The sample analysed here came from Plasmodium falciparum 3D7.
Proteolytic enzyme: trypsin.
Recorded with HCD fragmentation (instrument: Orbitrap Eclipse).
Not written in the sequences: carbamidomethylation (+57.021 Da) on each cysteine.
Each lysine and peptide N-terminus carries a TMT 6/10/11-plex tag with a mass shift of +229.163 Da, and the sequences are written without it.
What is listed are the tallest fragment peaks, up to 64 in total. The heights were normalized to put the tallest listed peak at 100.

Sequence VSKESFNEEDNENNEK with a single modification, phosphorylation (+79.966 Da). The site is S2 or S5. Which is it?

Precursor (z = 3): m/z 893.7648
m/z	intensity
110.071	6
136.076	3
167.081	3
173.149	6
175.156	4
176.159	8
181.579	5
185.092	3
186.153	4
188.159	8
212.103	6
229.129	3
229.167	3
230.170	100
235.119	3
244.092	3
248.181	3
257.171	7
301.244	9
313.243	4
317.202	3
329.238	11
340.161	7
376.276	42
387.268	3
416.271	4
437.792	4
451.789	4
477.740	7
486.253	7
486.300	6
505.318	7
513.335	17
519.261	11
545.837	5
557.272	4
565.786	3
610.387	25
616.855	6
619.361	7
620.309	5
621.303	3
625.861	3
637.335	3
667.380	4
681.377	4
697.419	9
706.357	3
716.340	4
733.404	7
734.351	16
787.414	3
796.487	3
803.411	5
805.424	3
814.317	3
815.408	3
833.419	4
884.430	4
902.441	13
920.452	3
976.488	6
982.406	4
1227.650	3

It is on S5, making the peptide VSKES(+79.97)FNEEDNENNEK. Judged by b3^2+ at 387.268, b2 at 416.271 and b4^2+ at 451.789, the fit is to S5 and not to S2.

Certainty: 0.99
Fragment assignments: {"230.170": "tag ion", "376.276": "y1", "329.238": "b1", "301.244": "a1", "505.318": "y2", "619.361": "y3", "733.404": "y4", "486.300": "b5-H3PO4^2+", "616.855": "b7-H3PO4^2+", "976.488": "y6", "803.411": "b10-H3PO4^2+", "451.789": "b4^2+", "681.377": "b8-H3PO4^2+", "416.271": "b2", "387.268": "b3^2+"}
Looks chimeric with: SSDTNVSPNQINDT(+79.97)TVSPHK (3+, m/z 893.77): y2 513.335, b3 519.261, y3 610.387, b4 620.309, y4 697.419, b5 734.351, y5 796.487, b6 833.419, b7 920.452